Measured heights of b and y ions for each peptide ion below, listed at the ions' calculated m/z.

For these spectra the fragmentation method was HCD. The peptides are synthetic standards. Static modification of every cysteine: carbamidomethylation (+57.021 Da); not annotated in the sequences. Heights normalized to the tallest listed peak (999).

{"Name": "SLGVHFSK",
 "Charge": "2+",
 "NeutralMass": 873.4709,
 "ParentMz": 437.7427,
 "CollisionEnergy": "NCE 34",
 "peak_mz": [147.113, 201.123, 234.145, 258.145, 259.640, 309.174, 337.685, 357.213, 381.213, 394.227, 494.272, 518.272, 617.341, 641.341, 674.362, 728.373, 787.446],
 "relInt": [201, 557, 141, 204, 90, 24, 100, 8, 341, 88, 40, 467, 93, 30, 999, 6, 43],
 "annotation": ["y_1", "b_2", "y_2", "b_3", "y_4^2+", "y_5^2+", "y_6^2+", "b_4", "y_3", "y_7^2+", "b_5", "y_4", "y_5", "b_6", "y_6", "b_7", "y_7"]}

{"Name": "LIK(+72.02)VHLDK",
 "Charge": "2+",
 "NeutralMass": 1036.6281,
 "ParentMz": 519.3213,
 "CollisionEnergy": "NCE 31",
 "peak_mz": [147.113, 227.175, 262.140, 306.179, 332.213, 375.224, 388.755, 406.237, 427.292, 446.269, 462.779, 512.283, 526.360, 611.351, 663.419, 776.503, 811.467, 891.530, 924.551],
 "relInt": [184, 241, 203, 1, 10, 181, 1, 201, 224, 6, 249, 365, 33, 384, 80, 35, 999, 40, 209],
 "annotation": ["y_1", "b_2", "y_2", "y_5^2+", "b_5^2+", "y_3", "b_6^2+", "y_6^2+", "b_3", "b_7^2+", "y_7^2+", "y_4", "b_4", "y_5", "b_5", "b_6", "y_6", "b_7", "y_7"]}

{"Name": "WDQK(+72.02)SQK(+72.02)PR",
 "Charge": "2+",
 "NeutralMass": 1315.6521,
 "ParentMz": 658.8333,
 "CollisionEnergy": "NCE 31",
 "peak_mz": [175.119, 272.172, 300.677, 302.114, 344.193, 430.172, 444.251, 472.288, 508.280, 523.251, 565.794, 571.777, 600.346, 630.288, 687.378, 717.320, 845.379, 887.495, 1015.553, 1045.495, 1130.580],
 "relInt": [94, 817, 1, 145, 13, 160, 23, 330, 82, 8, 13, 3, 230, 77, 999, 39, 10, 390, 256, 16, 324],
 "annotation": ["y_1", "y_2", "y_4^2+", "b_2", "y_5^2+", "b_3", "y_6^2+", "y_3", "y_7^2+", "b_7^2+", "y_8^2+", "b_8^2+", "y_4", "b_4", "y_5", "b_5", "b_6", "y_6", "y_7", "b_7", "y_8"]}

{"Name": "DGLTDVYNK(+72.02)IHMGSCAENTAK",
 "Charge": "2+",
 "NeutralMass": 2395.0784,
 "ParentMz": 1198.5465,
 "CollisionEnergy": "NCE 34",
 "peak_mz": [147.113, 218.150, 286.140, 319.198, 387.187, 433.241, 502.214, 562.283, 601.283, 633.320, 764.346, 937.404, 1078.505, 1328.648],
 "relInt": [449, 553, 999, 571, 566, 603, 829, 359, 490, 232, 288, 278, 525, 272],
 "annotation": ["y_1", "y_2", "b_3", "y_3", "b_4", "y_4", "b_5", "y_5", "b_6", "y_6", "b_7", "y_9", "b_9", "b_11"]}

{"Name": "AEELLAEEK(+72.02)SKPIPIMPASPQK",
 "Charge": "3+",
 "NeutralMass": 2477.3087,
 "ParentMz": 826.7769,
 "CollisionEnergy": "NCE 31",
 "peak_mz": [138.089, 147.113, 201.087, 275.171, 314.177, 330.130, 372.224, 443.214, 459.256, 484.765, 530.293, 541.307, 556.298, 589.834, 627.335, 627.346, 653.881, 697.397, 699.362, 755.904, 756.377, 758.387, 797.455, 861.977, 871.471, 885.420, 926.492, 926.498, 962.016, 968.523, 1018.558, 1075.100, 1081.607, 1085.536, 1139.622, 1178.660, 1300.663, 1393.787, 1722.946, 1851.977, 1851.988],
 "relInt": [3, 229, 942, 11, 122, 999, 465, 432, 189, 190, 14, 19, 230, 9, 853, 853, 17, 77, 17, 7, 32, 224, 63, 21, 83, 56, 216, 216, 475, 540, 152, 22, 22, 75, 59, 475, 3, 117, 5, 7, 7],
 "annotation": ["y_2^2+", "y_1", "b_2", "y_2", "y_6^2+", "b_3", "y_3", "b_4", "y_4", "y_9^2+", "y_5", "y_10^2+", "b_5", "y_11^2+", "b_6", "y_6", "y_12^2+", "y_13^2+", "b_12^2+", "b_13^2+", "b_7", "y_7", "y_14^2+", "y_15^2+", "y_8", "b_8", "b_16^2+", "y_16^2+", "y_17^2+", "y_9", "y_18^2+", "y_19^2+", "y_10", "b_9", "y_20^2+", "y_11", "b_11", "y_13", "y_15", "b_16", "y_16"]}

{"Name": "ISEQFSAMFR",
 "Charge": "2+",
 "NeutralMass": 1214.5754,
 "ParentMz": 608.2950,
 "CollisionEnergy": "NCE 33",
 "peak_mz": [175.119, 201.123, 322.187, 330.166, 379.686, 443.716, 453.228, 458.225, 508.237, 524.265, 605.293, 611.297, 758.365, 886.424, 1015.467, 1102.499],
 "relInt": [171, 189, 142, 26, 9, 7, 200, 45, 8, 261, 7, 823, 999, 613, 472, 883],
 "annotation": ["y_1", "b_2", "y_2", "b_3", "y_6^2+", "y_7^2+", "y_3", "b_4", "y_8^2+", "y_4", "b_5", "y_5", "y_6", "y_7", "y_8", "y_9"]}

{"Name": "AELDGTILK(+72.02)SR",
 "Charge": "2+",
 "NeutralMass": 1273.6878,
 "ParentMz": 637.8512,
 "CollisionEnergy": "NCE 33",
 "peak_mz": [175.119, 201.087, 262.151, 314.171, 429.198, 462.267, 481.269, 575.351, 688.435, 789.483, 846.504, 961.531, 1074.615],
 "relInt": [429, 782, 241, 93, 38, 272, 19, 645, 479, 186, 844, 999, 492],
 "annotation": ["y_1", "b_2", "y_2", "b_3", "b_4", "y_3", "y_8^2+", "y_4", "y_5", "y_6", "y_7", "y_8", "y_9"]}

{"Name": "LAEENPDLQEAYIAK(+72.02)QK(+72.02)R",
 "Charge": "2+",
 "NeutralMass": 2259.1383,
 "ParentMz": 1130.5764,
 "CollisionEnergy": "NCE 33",
 "peak_mz": [175.119, 185.128, 314.171, 503.294, 703.410, 774.447, 887.531, 1050.594, 1121.631, 1250.674, 1378.733, 1703.896],
 "relInt": [833, 435, 256, 366, 278, 999, 520, 334, 436, 651, 695, 620],
 "annotation": ["y_1", "b_2", "b_3", "y_3", "y_4", "y_5", "y_6", "y_7", "y_8", "y_9", "y_10", "y_13"]}

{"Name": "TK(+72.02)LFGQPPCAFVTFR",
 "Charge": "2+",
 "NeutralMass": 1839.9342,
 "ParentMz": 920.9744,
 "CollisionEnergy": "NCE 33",
 "peak_mz": [175.119, 302.171, 322.187, 415.255, 423.235, 522.303, 562.324, 669.372, 740.409, 747.404, 1279.625],
 "relInt": [161, 999, 57, 708, 131, 55, 72, 70, 53, 43, 145],
 "annotation": ["y_1", "b_2", "y_2", "b_3", "y_3", "y_4", "b_4", "y_5", "y_6", "b_6", "y_11"]}

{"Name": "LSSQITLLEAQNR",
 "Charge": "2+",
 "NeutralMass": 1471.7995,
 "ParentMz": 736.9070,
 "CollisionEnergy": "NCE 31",
 "peak_mz": [175.119, 201.123, 288.155, 289.162, 416.214, 417.220, 422.238, 472.762, 488.258, 529.298, 529.304, 617.300, 630.346, 636.849, 730.384, 743.430, 843.468, 856.514, 944.516, 1057.600, 1185.659, 1272.691, 1298.695, 1359.723],
 "relInt": [155, 251, 20, 95, 256, 143, 17, 11, 330, 69, 69, 383, 18, 1, 540, 20, 293, 2, 999, 451, 30, 38, 1, 28],
 "annotation": ["y_1", "b_2", "b_3", "y_2", "b_4", "y_3", "y_7^2+", "y_8^2+", "y_4", "b_5", "y_9^2+", "y_5", "b_6", "y_11^2+", "y_6", "b_7", "y_7", "b_8", "y_8", "y_9", "y_10", "y_11", "b_12", "y_12"]}

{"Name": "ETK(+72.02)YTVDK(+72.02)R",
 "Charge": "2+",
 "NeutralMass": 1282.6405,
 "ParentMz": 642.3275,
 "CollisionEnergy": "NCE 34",
 "peak_mz": [175.119, 231.098, 375.235, 431.214, 490.262, 527.282, 589.330, 690.378, 853.441, 1053.557],
 "relInt": [344, 39, 777, 96, 271, 19, 272, 905, 999, 213],
 "annotation": ["y_1", "b_2", "y_2", "b_3", "y_3", "y_7^2+", "y_4", "y_5", "y_6", "y_7"]}

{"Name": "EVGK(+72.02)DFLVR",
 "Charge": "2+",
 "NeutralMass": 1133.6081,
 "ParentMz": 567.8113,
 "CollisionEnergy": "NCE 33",
 "peak_mz": [175.119, 229.118, 274.187, 286.140, 325.187, 387.271, 486.256, 534.340, 649.367, 906.504],
 "relInt": [999, 823, 515, 208, 41, 55, 243, 58, 204, 61],
 "annotation": ["y_1", "b_2", "y_2", "b_3", "y_5^2+", "y_3", "b_4", "y_4", "y_5", "y_7"]}